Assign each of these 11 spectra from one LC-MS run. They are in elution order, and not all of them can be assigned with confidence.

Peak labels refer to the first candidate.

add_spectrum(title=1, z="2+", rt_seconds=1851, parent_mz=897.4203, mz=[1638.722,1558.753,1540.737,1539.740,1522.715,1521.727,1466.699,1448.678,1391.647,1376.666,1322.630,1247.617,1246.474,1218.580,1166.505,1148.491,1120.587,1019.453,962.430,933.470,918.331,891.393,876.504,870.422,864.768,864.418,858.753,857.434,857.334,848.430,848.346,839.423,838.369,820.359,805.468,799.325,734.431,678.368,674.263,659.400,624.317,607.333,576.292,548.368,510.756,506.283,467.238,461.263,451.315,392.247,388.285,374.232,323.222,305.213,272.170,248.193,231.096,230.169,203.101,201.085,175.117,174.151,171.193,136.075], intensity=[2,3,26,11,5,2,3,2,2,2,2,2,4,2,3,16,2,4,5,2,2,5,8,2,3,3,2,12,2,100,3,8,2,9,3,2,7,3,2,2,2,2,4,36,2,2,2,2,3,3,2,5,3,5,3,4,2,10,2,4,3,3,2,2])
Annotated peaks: [(848.430, "parent-H3PO4++"), (548.368, "y2+"), (1148.491, "b9-H3PO4+"), (820.359, "b5-H3PO4+"), (876.504, "y6+"), (734.431, "y4+"), (305.213, "intact tag"), (962.430, "b7-H3PO4+"), (891.393, "b6-H3PO4+"), (1019.453, "b8-H3PO4+"), (1246.474, "b9+"), (576.292, "b3-H3PO4+"), (805.468, "y5+"), (451.315, "y1+"), (659.400, "y3-H2O+"), (1322.630, "y10+"), (918.331, "b5+"), (1218.580, "y9-NH3+"), (674.263, "b3+"), (461.263, "b2-H3PO4+")]
Best match: [TMTpro]-S[Phospho]SDEDAAGEPK[TMTpro]
Est. probability: 90%
Alternatives: [TMTpro]-SS[Phospho]DEDAAGEPK[TMTpro] (5%)
Positional isomers that this scan does not fully resolve.
Formula: C59[13C]14H119N14[15N]4O31P | Calculated monoisotopic mass: 1792.8377 Da | Share of listed intensity explained: 58% | Bond coverage: 7 of 10 | Protein match: DNA-directed RNA polymerase III subunit RPC3 (POLR3C, Q9BUI4) | Order not fixed by the main ion series: S2-D3, E4-D5, G8-E9

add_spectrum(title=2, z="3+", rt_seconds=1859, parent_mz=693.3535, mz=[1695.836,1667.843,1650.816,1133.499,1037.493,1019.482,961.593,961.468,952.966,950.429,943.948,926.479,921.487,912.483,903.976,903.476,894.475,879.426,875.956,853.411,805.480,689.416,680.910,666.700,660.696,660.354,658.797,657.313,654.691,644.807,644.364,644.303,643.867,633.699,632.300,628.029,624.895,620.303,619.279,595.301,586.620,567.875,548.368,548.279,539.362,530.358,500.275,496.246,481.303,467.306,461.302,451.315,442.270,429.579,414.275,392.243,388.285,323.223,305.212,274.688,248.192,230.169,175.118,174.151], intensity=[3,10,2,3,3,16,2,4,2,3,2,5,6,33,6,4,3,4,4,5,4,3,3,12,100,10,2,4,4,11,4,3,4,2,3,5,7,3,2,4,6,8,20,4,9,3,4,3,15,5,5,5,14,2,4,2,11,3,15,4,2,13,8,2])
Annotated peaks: [(660.696, "parent-H3PO4+++"), (1019.482, "y10-H3PO4+"), (305.212, "intact tag"), (481.303, "b3++"), (175.118, "y1+"), (903.976, "b12-H3PO4++ isotope"), (853.411, "y8+"), (903.476, "b12-H3PO4++"), (496.246, "y4+"), (392.243, "b1+"), (961.593, "b3+")]
Best match: [TMTpro]-SK[TMTpro]HPS[Phospho]GSNVSFSR
Est. probability: 85%
Alternatives: none found
Formula: C74[13C]14H143N22[15N]4O29P | Calculated monoisotopic mass: 2077.0603 Da | Share of listed intensity explained: 37% | Bond coverage: 5 of 12 | Protein match: Transmembrane protein 94 (TMEM94, Q12767) | Order not fixed by the main ion series: K2-H3, P4-S5, G6-V9, S10-S12

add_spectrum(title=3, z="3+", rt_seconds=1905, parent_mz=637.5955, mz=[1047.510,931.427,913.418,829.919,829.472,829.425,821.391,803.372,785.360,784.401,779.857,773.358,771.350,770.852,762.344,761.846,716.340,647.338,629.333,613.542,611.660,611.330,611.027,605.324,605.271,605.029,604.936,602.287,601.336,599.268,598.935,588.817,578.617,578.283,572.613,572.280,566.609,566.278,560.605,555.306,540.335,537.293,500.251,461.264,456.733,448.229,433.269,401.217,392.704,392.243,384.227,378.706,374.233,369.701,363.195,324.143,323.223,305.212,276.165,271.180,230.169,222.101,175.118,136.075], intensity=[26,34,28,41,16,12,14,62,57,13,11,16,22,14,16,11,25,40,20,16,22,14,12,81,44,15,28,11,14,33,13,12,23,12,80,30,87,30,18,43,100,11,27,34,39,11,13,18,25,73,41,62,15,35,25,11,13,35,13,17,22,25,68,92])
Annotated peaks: [(392.243, "b1+"), (175.118, "y1+"), (803.372, "y7-H3PO4+"), (605.271, "parent-H3PO4+++ isotope"), (647.338, "b3-H3PO4+"), (456.733, "b5-H3PO4++"), (305.212, "intact tag"), (461.264, "b2-H3PO4+"), (931.427, "y8-H3PO4+"), (604.936, "parent-H3PO4+++"), (500.251, "y4+"), (716.340, "y6-H3PO4+"), (392.704, "b4-H3PO4++"), (363.195, "y3+"), (276.165, "y2+"), (784.401, "b4-H3PO4+")]
Best match: [TMTpro]-SS[Phospho]WHQSS[Phospho]FHSTR
Est. probability: 90%
Alternatives: none found
Formula: C70[13C]7H114N22[15N]2O29P2 | Calculated monoisotopic mass: 1909.7834 Da | Share of listed intensity explained: 30% | Bond coverage: 5 of 11 | Order not fixed by the main ion series: S2-F8

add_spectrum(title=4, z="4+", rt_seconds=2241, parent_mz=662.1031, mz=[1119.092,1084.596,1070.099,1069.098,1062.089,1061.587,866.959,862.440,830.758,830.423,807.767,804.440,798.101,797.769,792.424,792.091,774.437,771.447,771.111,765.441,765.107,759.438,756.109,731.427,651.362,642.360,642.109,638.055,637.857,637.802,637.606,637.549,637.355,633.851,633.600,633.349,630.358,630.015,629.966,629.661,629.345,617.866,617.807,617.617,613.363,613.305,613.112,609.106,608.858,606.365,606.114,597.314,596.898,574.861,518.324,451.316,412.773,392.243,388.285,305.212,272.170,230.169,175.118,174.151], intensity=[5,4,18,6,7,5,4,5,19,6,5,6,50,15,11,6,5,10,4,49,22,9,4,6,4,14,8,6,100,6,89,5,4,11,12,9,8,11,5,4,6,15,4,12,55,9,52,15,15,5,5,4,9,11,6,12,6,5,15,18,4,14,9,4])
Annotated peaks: [(637.857, "parent-H3PO4++++ isotope"), (637.606, "parent-H3PO4++++"), (305.212, "intact tag"), (451.316, "y1+"), (574.861, "b5++"), (518.324, "b4++"), (412.773, "b2++"), (731.427, "b8++"), (862.440, "y12-H3PO4++"), (392.243, "b1+")]
Best match: [TMTpro]-SK[TMTpro]PNLPSESRS[Phospho]RS[Phospho]K[TMTpro]
Est. probability: 30%
Alternatives: [TMTpro]-SK[TMTpro]PNLPSES[Phospho]RS[Phospho]RSK[TMTpro] (20%); [TMTpro]-SK[TMTpro]PNLPSES[Phospho]RSRS[Phospho]K[TMTpro] (20%); [TMTpro]-SK[TMTpro]PNLPS[Phospho]ESRS[Phospho]RSK[TMTpro] (5%)
Positional isomers that this scan does not fully resolve.

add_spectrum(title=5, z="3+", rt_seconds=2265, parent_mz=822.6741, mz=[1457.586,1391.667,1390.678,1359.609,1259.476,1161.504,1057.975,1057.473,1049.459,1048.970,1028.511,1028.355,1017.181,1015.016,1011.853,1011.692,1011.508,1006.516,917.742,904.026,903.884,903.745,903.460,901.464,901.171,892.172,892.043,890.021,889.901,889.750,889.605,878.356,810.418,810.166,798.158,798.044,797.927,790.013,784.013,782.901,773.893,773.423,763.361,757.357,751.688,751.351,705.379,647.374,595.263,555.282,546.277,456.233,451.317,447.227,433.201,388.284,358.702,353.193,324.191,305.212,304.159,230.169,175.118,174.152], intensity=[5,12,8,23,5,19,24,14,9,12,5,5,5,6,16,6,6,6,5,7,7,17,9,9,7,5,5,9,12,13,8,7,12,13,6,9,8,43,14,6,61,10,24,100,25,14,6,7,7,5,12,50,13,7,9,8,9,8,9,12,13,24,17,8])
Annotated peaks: [(456.233, "b5-H3PO4++"), (790.013, "parent-H3PO4+++"), (1359.609, "y12-H3PO4+"), (1161.504, "y10-H3PO4+"), (175.118, "y1+"), (304.159, "y2+"), (305.212, "intact tag"), (433.201, "y3+"), (353.193, "b3++"), (878.356, "y7-H3PO4+"), (595.263, "b7-H2O++"), (705.379, "b3+"), (1259.476, "y10+"), (555.282, "b7-H3PO4++"), (1457.586, "y12+")]
Best match: [TMTpro]-ERDHS[Phospho]PTPSVFNS[Phospho]DEER
Est. probability: 80%
Alternatives: [TMTpro]-ERDHS[Phospho]PTPS[Phospho]VFNSDEER (10%)
Positional isomers that this scan does not fully resolve.

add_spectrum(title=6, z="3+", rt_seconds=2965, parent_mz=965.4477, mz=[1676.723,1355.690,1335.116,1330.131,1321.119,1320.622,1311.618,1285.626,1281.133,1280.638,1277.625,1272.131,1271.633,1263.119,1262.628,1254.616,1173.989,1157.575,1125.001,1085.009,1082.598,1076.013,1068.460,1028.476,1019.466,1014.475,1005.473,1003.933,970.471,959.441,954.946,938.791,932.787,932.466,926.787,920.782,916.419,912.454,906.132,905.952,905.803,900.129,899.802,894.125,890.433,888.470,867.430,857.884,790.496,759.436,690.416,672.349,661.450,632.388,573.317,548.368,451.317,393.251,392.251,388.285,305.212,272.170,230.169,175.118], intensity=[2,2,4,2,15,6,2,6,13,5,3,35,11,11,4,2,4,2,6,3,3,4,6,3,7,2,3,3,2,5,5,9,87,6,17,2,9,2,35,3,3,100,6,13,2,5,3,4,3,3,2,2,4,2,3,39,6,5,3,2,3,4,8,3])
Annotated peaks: [(932.787, "parent-H3PO4+++"), (548.368, "y2+"), (1019.466, "y14++"), (1125.001, "b17-H3PO4++"), (1068.460, "b16-H3PO4++"), (451.317, "y1+"), (888.470, "b6-H3PO4+"), (954.946, "y13++"), (959.441, "parent-H2O+++"), (661.450, "y3+"), (857.884, "b13-H3PO4++"), (1173.989, "b17++"), (305.212, "intact tag"), (790.496, "y4+"), (1082.598, "y6+"), (1003.933, "b15-H3PO4++"), (905.952, "y13-H3PO4++"), (573.317, "b8-H3PO4++"), (759.436, "b5-H3PO4+"), (690.416, "b4+"), (1355.690, "y9+"), (970.471, "y14-H3PO4++")]
Best match: [TMTpro]-GRTAS[Phospho]ETRS[Phospho]EGSEYEEIPK[TMTpro]
Est. probability: 85%
Alternatives: [TMTpro]-GRTAS[Phospho]ETRSEGS[Phospho]EYEEIPK[TMTpro] (10%)
Positional isomers that this scan does not fully resolve.
Formula: C103[13C]14H192N28[15N]4O48P2 | Calculated monoisotopic mass: 2893.3393 Da | Share of listed intensity explained: 35% | Bond coverage: 9 of 18 | Order not fixed by the main ion series: G1-A4, T7-E10, G11-E13, Y14-E15

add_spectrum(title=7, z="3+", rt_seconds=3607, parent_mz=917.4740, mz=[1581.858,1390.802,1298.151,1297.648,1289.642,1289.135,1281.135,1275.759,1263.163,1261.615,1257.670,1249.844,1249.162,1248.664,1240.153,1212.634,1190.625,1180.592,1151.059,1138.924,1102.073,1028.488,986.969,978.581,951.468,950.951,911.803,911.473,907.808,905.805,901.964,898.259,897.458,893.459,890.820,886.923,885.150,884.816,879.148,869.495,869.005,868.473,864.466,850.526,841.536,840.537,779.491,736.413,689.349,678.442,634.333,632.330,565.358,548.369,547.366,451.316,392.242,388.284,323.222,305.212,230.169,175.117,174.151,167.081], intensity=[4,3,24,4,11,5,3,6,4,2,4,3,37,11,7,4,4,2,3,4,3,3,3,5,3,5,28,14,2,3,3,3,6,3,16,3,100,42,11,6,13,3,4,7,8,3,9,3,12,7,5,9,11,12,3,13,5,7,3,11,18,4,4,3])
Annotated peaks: [(885.150, "parent-H3PO4+++ isotope"), (884.816, "parent-H3PO4+++"), (911.803, "parent-NH3+++"), (911.473, "parent-H2O+++"), (451.316, "y1+"), (689.349, "b11-H3PO4++"), (305.212, "intact tag"), (565.358, "y2+"), (632.330, "b10-H3PO4++"), (779.491, "y4+"), (678.442, "y3+"), (850.526, "y5+"), (1275.759, "y9+"), (950.951, "b15++"), (978.581, "y6+"), (392.242, "b1+"), (864.466, "b6+"), (736.413, "b5+"), (886.923, "b14++"), (1028.488, "b17-NH3++"), (901.964, "b15-H3PO4++")]
Best match: [TMTpro]-SSSGLQS[Phospho]SRSNPSIQATLNK[TMTpro]
Est. probability: 35%
Alternatives: [TMTpro]-SSSGLQSSRS[Phospho]NPSIQATLNK[TMTpro] (35%); [TMTpro]-SSSGLQSS[Phospho]RSNPSIQATLNK[TMTpro] (25%)
Positional isomers that this scan does not fully resolve.
Protein match: CREB-regulated transcription coactivator 3 (CRTC3, Q6UUV7)

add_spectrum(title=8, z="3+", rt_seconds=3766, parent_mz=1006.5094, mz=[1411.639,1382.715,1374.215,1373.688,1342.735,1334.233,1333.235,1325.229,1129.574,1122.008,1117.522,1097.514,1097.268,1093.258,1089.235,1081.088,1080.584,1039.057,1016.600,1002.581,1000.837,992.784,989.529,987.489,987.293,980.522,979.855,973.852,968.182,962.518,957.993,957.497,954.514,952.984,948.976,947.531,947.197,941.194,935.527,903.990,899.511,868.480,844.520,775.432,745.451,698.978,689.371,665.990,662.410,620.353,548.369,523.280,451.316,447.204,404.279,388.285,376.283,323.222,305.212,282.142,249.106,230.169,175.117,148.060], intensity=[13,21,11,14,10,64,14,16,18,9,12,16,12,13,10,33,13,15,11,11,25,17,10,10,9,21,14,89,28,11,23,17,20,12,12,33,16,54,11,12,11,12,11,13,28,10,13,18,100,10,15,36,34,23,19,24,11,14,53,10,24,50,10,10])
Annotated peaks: [(662.410, "y3+"), (973.852, "parent-H3PO4+++"), (305.212, "intact tag"), (451.316, "y1+"), (745.451, "y4-H3PO4+"), (1000.837, "parent-NH3+++"), (404.279, "b1+"), (1129.574, "b16-H3PO4++"), (1039.057, "b15-H3PO4++"), (689.371, "b4-H3PO4+"), (775.432, "b9-H3PO4++"), (376.283, "a1+"), (844.520, "y5-H3PO4+"), (1016.600, "y7-H3PO4+"), (1002.581, "y14-H3PO4++"), (989.529, "b14-H3PO4++"), (620.353, "b3+")]
Best match: [TMTpro]-VSES[Phospho]EGK[TMTpro]LEGQATAVT[Phospho]PNK[TMTpro]
Est. probability: 95%
Alternatives: none found
Formula: C105[13C]21H214N26[15N]6O47P2 | Calculated monoisotopic mass: 3016.5341 Da | Share of listed intensity explained: 35% | Bond coverage: 4 of 18 | Protein match: Oxysterol-binding protein-related protein 11 (OSBPL11, Q9BXB4) | Order not fixed by the main ion series: S2-E3, S4-T16, P17-N18

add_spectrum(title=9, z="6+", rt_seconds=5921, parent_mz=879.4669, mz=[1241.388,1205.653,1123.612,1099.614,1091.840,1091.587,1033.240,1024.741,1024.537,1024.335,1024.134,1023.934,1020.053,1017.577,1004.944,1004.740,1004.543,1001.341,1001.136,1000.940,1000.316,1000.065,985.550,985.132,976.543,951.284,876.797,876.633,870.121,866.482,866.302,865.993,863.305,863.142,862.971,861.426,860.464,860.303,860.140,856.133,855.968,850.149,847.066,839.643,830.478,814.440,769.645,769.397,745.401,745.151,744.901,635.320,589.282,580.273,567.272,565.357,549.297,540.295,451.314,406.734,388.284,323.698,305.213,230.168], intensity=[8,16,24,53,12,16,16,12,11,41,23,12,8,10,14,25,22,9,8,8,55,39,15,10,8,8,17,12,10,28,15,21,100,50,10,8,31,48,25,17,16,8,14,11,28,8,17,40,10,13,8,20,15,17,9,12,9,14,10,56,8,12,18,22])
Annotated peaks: [(863.305, "parent-H3PO4^6 isotope"), (406.734, "b5-H3PO4++"), (1099.614, "y17++"), (863.142, "parent-H3PO4^6"), (1123.612, "y26+++"), (865.993, "y12++"), (635.320, "b11+++"), (305.213, "intact tag"), (876.797, "parent-NH3^6 isotope"), (1205.653, "y19++"), (1033.240, "y23+++"), (589.282, "b8-H3PO4++"), (565.357, "y2+"), (323.698, "b3++"), (876.633, "parent-NH3^6"), (451.314, "y1+")]
Best match: [TMTpro]-QGRPS[Phospho]PTS[Phospho]PVK[TMTpro]PSSPASK[TMTpro]PDGPAELPLTDREVEILNK[TMTpro]
Est. probability: 30%
Alternatives: [TMTpro]-QGRPS[Phospho]PTSPVK[TMTpro]PSS[Phospho]PASK[TMTpro]PDGPAELPLTDREVEILNK[TMTpro] (20%); [TMTpro]-QGRPSPTS[Phospho]PVK[TMTpro]PSS[Phospho]PASK[TMTpro]PDGPAELPLTDREVEILNK[TMTpro] (15%); [TMTpro]-QGRPS[Phospho]PTSPVK[TMTpro]PSSPAS[Phospho]K[TMTpro]PDGPAELPLTDREVEILNK[TMTpro] (5%)
Positional isomers that this scan does not fully resolve.

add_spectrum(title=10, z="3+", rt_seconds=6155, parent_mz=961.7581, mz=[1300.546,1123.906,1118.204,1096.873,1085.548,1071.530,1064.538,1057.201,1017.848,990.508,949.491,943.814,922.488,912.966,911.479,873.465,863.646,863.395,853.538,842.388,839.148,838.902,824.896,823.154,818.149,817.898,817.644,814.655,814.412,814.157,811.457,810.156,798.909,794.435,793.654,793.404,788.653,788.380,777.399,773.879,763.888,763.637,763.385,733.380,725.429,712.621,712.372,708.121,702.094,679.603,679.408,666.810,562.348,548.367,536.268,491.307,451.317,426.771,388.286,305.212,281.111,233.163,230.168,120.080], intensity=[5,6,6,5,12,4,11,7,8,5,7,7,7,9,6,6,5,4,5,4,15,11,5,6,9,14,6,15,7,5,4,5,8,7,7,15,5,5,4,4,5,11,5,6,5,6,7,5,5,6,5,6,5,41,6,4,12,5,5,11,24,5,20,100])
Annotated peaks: [(120.080, "imm F"), (548.367, "y2+"), (451.317, "y1+"), (305.212, "intact tag"), (922.488, "y5+"), (794.435, "y4+"), (873.465, "b6-H3PO4+"), (679.408, "y3+"), (562.348, "b3+"), (1300.546, "b9-H3PO4+"), (491.307, "b2+")]
Best match: [TMTpro]-SVAS[Phospho]NQS[Phospho]EMEFSSLQDMPK[TMTpro]
Est. probability: 85%
Alternatives: [TMTpro]-SVAS[Phospho]NQSEMEFS[Phospho]SLQDMPK[TMTpro] (5%)
Positional isomers that this scan does not fully resolve.
Formula: C103[13C]14H191N25[15N]4O46P2S2 | Calculated monoisotopic mass: 2882.2766 Da | Share of listed intensity explained: 34% | Bond coverage: 7 of 18 | Protein match: Cell cycle and apoptosis regulator protein 2 (CCAR2, Q8N163) | Order not fixed by the main ion series: S1-V2, S4-L14

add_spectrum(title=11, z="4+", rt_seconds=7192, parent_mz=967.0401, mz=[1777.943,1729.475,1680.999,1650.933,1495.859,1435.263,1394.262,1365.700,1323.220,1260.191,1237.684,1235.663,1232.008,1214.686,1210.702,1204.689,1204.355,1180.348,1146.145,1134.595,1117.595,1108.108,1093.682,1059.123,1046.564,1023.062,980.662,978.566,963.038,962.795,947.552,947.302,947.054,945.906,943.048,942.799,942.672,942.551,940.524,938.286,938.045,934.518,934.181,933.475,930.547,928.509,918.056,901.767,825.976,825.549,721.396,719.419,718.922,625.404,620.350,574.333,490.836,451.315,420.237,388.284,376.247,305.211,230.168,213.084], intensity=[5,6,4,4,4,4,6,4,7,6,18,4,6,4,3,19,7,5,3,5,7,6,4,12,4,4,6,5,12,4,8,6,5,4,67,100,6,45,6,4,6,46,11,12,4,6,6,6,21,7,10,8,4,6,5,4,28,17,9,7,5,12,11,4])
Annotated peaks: [(942.799, "parent-H3PO4++++ isotope"), (943.048, "parent-H3PO4++++ 2nd isotope"), (942.551, "parent-H3PO4++++"), (490.836, "y3++"), (825.976, "b10++"), (451.315, "y1+"), (933.475, "b6+"), (305.211, "intact tag"), (1059.123, "y14-H3PO4++"), (721.396, "b4+"), (420.237, "b1+"), (1117.595, "b8+"), (980.662, "y3+"), (1394.262, "b21-H3PO4++"), (918.056, "y11-H3PO4++"), (625.404, "y6-H3PO4++"), (1108.108, "y14++"), (620.350, "b3+"), (1650.933, "b10+"), (1046.564, "b7+"), (930.547, "int PDIATK[TMTpro]"), (574.333, "y4++")]
Best match: [TMTpro]-DSITPDIATK[TMTpro]PGQPLFLDSIS[Phospho]PK[TMTpro]K[TMTpro]
Est. probability: 95%
Alternatives: [TMTpro]-DSITPDIATK[TMTpro]PGQPLFLDS[Phospho]ISPK[TMTpro]K[TMTpro] (5%)
Positional isomers that this scan does not fully resolve.
Formula: C148[13C]28H291N32[15N]8O52P | Calculated monoisotopic mass: 3864.1796 Da | Share of listed intensity explained: 56% | Bond coverage: 10 of 23 | Protein match: Zinc finger protein 800 (ZNF800, Q2TB10) | Order not fixed by the main ion series: S2-I3, P5-D6, T9-K10, P11-I20, P22-K23

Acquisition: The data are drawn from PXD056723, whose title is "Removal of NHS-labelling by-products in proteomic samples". Species in the dataset: Homo sapiens and Bos taurus. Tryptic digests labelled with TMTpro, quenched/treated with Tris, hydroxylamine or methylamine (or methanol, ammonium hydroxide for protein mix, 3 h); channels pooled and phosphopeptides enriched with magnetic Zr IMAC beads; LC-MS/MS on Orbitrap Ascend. Conditions of this sample: strain: Expi293; material: cell line tryptic peptides; treatment: pooled quench conditions; extract: phosphopeptide enriched (Zr IMAC); pooled channels: Tris, hydroxylamine, methylamine quench. The peptides result from digestion with trypsin. Fragment spectra were generated by HCD and measured on Orbitrap Ascend.